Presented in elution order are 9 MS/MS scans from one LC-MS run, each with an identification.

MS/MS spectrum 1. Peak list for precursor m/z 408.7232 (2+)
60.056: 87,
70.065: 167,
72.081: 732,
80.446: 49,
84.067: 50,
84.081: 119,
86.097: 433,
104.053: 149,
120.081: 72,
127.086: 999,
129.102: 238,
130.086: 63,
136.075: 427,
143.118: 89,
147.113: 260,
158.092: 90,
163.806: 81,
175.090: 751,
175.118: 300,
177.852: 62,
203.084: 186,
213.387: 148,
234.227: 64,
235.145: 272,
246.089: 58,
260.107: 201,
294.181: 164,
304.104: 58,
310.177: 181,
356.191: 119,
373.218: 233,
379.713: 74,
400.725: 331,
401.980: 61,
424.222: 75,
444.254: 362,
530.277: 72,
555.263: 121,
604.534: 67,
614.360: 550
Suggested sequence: AMGLAPTR - very high
Matched intensity: 41%
Bond coverage: 5 of 7
What each peak is: 70.07: Imm-P, 86.10: Imm-L/I, 104.05: Imm-M, 158.09: y1-NH3, 175.09: a2, 175.12: y1, 203.08: b2, 260.11: b3, 356.19: y3-NH3, 373.22: y3, 444.25: y4, 614.36: y6

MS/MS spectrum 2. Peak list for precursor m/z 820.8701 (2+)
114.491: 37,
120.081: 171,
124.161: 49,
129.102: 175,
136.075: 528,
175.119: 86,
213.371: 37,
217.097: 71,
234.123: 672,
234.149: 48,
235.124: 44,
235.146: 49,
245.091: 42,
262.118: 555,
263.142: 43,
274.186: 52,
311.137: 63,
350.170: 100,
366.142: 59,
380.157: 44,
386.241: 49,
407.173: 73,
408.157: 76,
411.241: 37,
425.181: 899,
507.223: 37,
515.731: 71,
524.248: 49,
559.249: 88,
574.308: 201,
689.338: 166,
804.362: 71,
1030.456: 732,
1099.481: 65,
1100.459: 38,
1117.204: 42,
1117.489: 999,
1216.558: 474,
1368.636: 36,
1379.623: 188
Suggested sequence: NFYVSPEDDYHVR - very high
Matched intensity: 90%
Bond coverage: 10 of 12
What each peak is: 120.08: Imm-F, 136.08: Imm-Y, 175.12: y1, 234.12: a2, 235.12: a2 isotope, 245.09: b2-NH3, 262.12: b2, 274.19: y2, 311.14: int FY, 350.17: int YVS, 407.17: b3-H2O, 408.16: b3-NH3, 411.24: y3, 425.18: b3, 507.22: b4-NH3, 515.73: y8²⁺, 524.25: b4, 559.25: y9²⁺, 574.31: y4, 689.34: y5, 804.36: y6, 1030.46: y8, 1099.48: y9-H2O, 1100.46: y9-NH3, 1117.49: y9, 1216.56: y10, 1379.62: y11

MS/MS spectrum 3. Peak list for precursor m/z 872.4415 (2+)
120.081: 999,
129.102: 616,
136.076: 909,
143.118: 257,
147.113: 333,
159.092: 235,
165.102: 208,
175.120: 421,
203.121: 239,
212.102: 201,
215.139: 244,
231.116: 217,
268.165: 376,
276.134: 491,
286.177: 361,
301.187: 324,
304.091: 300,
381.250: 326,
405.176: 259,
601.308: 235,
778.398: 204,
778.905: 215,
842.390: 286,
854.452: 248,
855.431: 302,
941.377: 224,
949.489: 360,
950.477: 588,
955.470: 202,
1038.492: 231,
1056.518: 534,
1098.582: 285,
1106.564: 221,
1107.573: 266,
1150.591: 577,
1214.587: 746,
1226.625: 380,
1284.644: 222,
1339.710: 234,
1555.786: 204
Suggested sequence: FQELGITIYSTGGTEK - high
Matched intensity: 37%
Bond coverage: 7 of 15
What each peak is: 120.08: Imm-F, 129.10: y1-H2O, 136.08: Imm-Y, 147.11: y1, 276.13: b2, 405.18: b3, 842.39: y8, 955.47: y9, 1056.52: y10, 1226.63: y12, 1339.71: y13

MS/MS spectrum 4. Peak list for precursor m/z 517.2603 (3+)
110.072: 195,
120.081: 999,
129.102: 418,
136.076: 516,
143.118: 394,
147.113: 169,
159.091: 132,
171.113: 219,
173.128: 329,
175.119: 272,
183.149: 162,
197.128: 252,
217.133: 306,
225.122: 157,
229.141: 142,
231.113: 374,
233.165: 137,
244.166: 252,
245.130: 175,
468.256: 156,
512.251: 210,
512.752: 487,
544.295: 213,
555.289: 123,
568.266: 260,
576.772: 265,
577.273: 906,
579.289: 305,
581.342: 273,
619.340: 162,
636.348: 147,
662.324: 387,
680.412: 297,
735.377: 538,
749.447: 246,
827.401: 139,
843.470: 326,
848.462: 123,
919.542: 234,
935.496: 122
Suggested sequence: EFADPFYVISHPK - very high
Matched intensity: 33%
Bond coverage: 7 of 12
What each peak is: 110.07: Imm-H, 120.08: Imm-F, 129.10: y1-H2O, 136.08: Imm-Y, 147.11: y1, 244.17: y2, 468.26: y4, 544.30: y9²⁺, 581.34: y5, 680.41: y6, 843.47: y7

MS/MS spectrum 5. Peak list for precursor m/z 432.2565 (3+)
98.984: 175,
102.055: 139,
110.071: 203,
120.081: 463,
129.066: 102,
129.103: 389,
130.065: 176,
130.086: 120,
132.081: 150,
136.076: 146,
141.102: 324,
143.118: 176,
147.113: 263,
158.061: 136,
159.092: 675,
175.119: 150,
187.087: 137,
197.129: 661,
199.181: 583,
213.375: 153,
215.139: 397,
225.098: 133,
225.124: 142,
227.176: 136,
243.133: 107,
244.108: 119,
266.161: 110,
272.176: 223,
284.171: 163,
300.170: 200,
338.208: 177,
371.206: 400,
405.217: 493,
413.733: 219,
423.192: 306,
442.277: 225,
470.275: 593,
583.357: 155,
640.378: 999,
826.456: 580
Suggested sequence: ELLLWGLVSHK - very high
Matched intensity: 69%
Bond coverage: 8 of 10
What each peak is: 102.06: a1, 110.07: Imm-H, 129.10: y1-H2O, 130.09: y1-NH3, 147.11: y1, 159.09: Imm-W, 199.18: int LL-CO, 215.14: a2, 225.10: int SH, 225.12: b2-H2O, 227.18: int LL, 243.13: b2, 244.11: int WG, 266.16: y2-H2O, 272.18: int LW-CO, 284.17: y2, 300.17: int LW, 338.21: b3-H2O, 371.21: y3, 405.22: y7-NH3²⁺, 413.73: y7²⁺, 470.28: y4, 583.36: y5, 640.38: y6, 826.46: y7

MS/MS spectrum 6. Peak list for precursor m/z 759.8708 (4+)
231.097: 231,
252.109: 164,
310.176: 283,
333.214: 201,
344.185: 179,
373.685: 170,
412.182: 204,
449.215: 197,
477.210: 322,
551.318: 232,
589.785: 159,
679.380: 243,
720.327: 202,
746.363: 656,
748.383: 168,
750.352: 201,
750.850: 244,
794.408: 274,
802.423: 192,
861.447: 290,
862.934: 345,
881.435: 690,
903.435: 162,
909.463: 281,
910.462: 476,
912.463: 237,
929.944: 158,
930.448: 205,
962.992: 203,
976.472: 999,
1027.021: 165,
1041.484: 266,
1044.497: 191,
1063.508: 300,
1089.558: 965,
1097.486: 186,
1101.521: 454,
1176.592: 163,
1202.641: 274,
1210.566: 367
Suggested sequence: HNLSISGGSEDLKYYASLGYSDQGAIYK - high
Matched intensity: 26%
Bond coverage: 10 of 27
What each peak is: 252.11: b2, 310.18: y2, 551.32: y5, 679.38: y6, 794.41: y7, 881.44: y8, 1044.50: y9, 1097.49: b11, 1101.52: y10, 1210.57: b12

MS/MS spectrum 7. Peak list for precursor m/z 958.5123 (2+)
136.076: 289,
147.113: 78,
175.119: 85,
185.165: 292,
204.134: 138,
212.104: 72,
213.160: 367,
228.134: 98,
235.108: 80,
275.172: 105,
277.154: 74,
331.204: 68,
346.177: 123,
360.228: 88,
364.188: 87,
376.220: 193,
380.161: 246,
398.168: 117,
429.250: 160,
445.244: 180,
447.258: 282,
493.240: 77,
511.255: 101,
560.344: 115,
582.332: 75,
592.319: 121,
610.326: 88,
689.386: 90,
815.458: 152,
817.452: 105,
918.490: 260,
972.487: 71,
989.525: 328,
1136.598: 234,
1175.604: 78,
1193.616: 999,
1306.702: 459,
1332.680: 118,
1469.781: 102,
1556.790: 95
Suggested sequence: LVFSYIGFATQEIATAGK - very high
Matched intensity: 87%
Bond coverage: 16 of 17
What each peak is: 136.08: Imm-Y, 147.11: y1, 185.17: a2, 204.13: y2, 213.16: b2, 235.11: int FS, 275.17: y3, 277.15: int YI, 346.18: int SYI-H2O, 360.23: b3, 364.19: int SYI, 376.22: y4, 380.16: int FSY-H2O, 398.17: int FSY, 429.25: b4-H2O, 447.26: b4, 511.26: int FSYI, 560.34: y6, 582.33: a5, 592.32: b5-H2O, 610.33: b5, 689.39: y7, 817.45: y8, 918.49: y9, 989.53: y10, 1136.60: y11, 1175.60: y12-H2O, 1193.62: y12, 1306.70: y13, 1469.78: b13, 1556.79: y15

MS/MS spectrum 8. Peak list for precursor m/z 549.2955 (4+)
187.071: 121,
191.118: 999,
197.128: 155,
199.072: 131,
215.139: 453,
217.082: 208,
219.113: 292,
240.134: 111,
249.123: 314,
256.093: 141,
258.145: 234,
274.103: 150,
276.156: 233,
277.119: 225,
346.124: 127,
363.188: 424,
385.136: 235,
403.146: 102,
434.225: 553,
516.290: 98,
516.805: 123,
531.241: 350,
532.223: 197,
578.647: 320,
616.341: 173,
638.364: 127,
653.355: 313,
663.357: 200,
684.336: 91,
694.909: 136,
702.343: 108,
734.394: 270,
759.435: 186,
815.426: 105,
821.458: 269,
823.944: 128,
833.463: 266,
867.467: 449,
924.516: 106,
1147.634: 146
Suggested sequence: AFELSEELKDIMRPLFQK - very high
Matched intensity: 37%
Bond coverage: 9 of 17
What each peak is: 191.12: a2, 219.11: b2, 258.15: y2-NH3, 346.12: int SEE, 516.81: y8²⁺, 578.65: y14³⁺, 616.34: y15³⁺, 638.36: y10²⁺, 694.91: y11²⁺, 759.44: y12²⁺, 823.94: y13²⁺, 867.47: y14²⁺, 1147.63: y9

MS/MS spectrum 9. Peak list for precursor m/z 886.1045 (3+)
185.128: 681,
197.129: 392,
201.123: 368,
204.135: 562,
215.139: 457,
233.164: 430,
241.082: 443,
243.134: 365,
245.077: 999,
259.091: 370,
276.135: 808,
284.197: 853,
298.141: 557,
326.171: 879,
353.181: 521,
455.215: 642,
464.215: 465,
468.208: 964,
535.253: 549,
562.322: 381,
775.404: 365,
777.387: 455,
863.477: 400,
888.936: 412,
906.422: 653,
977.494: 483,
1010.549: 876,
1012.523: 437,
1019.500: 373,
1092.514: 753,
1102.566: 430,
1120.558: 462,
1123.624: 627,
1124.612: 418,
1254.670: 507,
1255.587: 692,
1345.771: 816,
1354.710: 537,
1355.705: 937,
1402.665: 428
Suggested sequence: IAGHLGLSNFIMFYDSNDVQLSSK - high
Matched intensity: 29%
Bond coverage: 9 of 23
What each peak is: 185.13: b2, 284.20: int LGL, 562.32: y5, 863.48: b9, 977.49: y9, 1010.55: b10, 1092.51: y10, 1123.62: b11, 1254.67: b12, 1255.59: y11, 1402.67: y12

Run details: Sample organism: Maribacter sp. MAR_2009_72. The enzyme used for digestion was trypsin. Run on Q Exactive HF, fragmented with HCD.